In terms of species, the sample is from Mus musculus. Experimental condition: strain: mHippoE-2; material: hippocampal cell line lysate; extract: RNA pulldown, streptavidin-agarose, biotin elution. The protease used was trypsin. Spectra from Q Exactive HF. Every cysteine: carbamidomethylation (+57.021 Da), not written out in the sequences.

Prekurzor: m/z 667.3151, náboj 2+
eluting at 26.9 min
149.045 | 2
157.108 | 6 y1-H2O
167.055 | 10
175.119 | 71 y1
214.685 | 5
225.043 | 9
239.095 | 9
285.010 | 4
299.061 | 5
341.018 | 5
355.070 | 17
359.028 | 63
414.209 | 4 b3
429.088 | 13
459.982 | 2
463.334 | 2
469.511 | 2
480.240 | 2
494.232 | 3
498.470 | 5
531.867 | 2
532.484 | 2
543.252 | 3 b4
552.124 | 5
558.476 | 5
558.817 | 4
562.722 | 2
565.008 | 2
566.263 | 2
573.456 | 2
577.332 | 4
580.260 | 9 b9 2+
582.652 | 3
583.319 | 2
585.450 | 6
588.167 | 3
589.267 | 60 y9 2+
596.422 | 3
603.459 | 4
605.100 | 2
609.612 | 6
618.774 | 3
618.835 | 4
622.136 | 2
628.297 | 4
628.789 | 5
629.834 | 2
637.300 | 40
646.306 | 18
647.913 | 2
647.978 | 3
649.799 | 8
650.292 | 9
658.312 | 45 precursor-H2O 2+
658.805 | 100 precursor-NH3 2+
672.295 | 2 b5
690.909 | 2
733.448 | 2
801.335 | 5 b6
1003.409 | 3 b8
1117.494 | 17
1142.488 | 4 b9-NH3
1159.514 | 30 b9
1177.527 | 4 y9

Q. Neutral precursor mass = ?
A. Neutral mass = 2 × (m/z − 1.00728) = 1332.616 Da.

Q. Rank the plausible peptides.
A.
1. RQEEEEAMRR (confidence 99%)